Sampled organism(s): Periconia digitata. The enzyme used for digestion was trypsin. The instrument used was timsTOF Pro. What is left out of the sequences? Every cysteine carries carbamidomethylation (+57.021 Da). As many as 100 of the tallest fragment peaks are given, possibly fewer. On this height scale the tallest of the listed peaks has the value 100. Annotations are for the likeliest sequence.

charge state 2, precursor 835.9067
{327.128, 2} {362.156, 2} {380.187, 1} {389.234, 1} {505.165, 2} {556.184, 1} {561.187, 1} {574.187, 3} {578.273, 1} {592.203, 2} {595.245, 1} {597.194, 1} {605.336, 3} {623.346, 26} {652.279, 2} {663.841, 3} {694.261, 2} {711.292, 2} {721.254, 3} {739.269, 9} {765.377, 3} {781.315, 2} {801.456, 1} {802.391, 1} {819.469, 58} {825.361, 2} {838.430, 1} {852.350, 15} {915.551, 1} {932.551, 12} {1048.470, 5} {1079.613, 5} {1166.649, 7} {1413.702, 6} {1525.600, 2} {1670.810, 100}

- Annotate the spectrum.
  389.234 y3 +ELK | 623.346 y5 +PH | 819.469 y7 +PV | 932.551 y8 +I | 1079.613 y9 +F | 1166.649 y10 +S | 663.841 y11^2 +C | 1413.702 y12 +S | 505.165 b5 | 592.203 b6 +S | 739.269 b7 +F | 852.350 b8 +I | 1048.470 b10 +PV | 605.336 y5-H2O | 801.456 y7-H2O | 327.128 b4-H2O | 574.187 b6-H2O | 721.254 b7-H2O | 1670.810 precursor

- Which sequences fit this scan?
  1. AADSCSFIPVPHELK - almost certain, 99%

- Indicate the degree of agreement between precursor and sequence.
  Calculation gives m/z 835.9140, hence an error of -8.7 ppm.

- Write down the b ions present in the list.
  b5, b6, b7, b8 and b10.

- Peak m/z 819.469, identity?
  The m/z 819.469 peak is y7, meaning the last 7 residues (PVPHELK), charge 1+.